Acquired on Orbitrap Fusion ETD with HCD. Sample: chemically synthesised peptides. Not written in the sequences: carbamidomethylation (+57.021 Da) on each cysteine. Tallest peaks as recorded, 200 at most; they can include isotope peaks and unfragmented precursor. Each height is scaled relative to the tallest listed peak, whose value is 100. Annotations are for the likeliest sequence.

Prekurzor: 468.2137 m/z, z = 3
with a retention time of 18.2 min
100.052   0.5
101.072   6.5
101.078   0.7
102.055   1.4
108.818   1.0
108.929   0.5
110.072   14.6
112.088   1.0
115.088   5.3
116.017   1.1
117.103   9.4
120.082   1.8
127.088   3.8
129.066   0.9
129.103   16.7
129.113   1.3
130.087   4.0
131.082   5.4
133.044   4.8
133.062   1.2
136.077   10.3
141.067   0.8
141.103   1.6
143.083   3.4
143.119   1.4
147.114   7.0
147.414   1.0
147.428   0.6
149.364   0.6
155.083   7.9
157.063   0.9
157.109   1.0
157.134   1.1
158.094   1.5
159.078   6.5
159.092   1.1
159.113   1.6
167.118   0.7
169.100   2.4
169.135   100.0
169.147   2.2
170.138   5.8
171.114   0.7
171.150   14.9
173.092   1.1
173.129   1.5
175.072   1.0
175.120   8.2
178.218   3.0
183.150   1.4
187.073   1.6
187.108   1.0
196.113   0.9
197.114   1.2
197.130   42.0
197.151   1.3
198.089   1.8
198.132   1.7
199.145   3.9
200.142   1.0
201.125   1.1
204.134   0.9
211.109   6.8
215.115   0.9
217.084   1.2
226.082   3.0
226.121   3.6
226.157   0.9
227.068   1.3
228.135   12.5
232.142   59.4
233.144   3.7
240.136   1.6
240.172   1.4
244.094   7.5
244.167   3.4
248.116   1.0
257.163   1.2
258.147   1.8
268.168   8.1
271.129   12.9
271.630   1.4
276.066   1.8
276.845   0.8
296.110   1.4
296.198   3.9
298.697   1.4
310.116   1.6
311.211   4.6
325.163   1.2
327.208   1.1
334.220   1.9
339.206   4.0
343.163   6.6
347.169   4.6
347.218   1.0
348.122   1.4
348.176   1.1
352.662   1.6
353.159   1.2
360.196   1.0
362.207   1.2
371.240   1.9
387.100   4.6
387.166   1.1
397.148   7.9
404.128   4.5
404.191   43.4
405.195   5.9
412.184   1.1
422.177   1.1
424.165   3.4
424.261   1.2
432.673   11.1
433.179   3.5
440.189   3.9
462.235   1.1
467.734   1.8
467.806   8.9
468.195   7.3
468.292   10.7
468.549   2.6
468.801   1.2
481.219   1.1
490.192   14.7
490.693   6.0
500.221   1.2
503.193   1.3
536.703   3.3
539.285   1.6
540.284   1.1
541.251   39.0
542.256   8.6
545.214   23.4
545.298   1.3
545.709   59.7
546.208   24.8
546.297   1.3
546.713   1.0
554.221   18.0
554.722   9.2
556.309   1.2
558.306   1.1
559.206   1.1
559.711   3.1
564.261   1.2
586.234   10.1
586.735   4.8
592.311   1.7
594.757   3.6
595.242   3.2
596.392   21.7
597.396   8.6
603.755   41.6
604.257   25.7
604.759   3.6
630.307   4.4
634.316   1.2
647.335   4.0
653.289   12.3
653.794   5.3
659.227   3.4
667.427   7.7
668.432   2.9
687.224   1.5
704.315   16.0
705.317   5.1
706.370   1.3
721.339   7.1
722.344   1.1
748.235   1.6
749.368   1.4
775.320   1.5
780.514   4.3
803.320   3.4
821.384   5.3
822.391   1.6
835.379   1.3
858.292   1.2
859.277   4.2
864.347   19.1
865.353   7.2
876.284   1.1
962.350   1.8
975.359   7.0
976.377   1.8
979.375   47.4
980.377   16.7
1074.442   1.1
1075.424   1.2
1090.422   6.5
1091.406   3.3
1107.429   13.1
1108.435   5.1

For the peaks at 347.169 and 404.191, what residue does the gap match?
The interval measures 57.022 and matches glycine (G), residue mass 57.021.

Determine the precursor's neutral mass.
1401.619 Da, found by subtracting 1.00728 from the m/z and multiplying the difference by 3.

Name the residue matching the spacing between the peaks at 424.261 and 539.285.
The gap comes to 115.024. The residue that fits is aspartate (D), residue mass 115.027.

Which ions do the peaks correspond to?
mz,ion
175.120,y1
232.142,y2
347.169,y3
404.191,y4
541.251,y5
271.129,y5^2
704.315,y6
352.662,y6^2
864.347,y7
432.673,y7^2
979.375,y8
490.192,y8^2
1107.429,y9
554.221,y9^2
603.755,y10^2
653.289,y11^2
197.130,b2
296.198,b3
424.261,b4
539.285,b5
500.221,b8^2
157.109,y1-H2O
158.094,y1-NH3
215.115,y2-NH3
387.166,y4-NH3
424.165,y7-NH3^2
962.350,y8-NH3
545.214,y9-H2O^2
545.709,y9-NH3^2
595.242,y10-NH3^2
169.135,a2
171.150,int. VV-CO
199.145,int. VV
200.142,int. VQ-CO
228.135,int. VQ
244.094,int. QD
276.066,int. DC
310.116,int. HGD
327.208,int. VVQ
343.163,int. VQD
404.128,int. QDC
503.193,int. VQDC
101.072,Imm-Q
110.072,Imm-H
112.088,Imm-R-NH3
129.113,Imm-R
133.044,Imm-C(cam)
136.077,Imm-Y
170.138,a2 isotope
198.132,b2 isotope
233.144,y2 isotope
271.630,y5^2 isotope
348.176,y3 isotope
353.159,y6^2 isotope
405.195,y4 isotope
433.179,y7^2 isotope
490.693,y8^2 isotope
540.284,b5 isotope
542.256,y5 isotope
546.208,y9-NH3^2 isotope
546.713,y9-NH3^2 2nd isotope
554.722,y9^2 isotope
604.257,y10^2 isotope
604.759,y10^2 2nd isotope
653.794,y11^2 isotope
705.317,y6 isotope
865.353,y7 isotope
980.377,y8 isotope
1108.435,y9 isotope

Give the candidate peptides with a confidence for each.
PVVQDCYHGDGR
P(correct): 0.99
Not ruled out: -

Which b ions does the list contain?
b2, b3, b4, b5 and b8.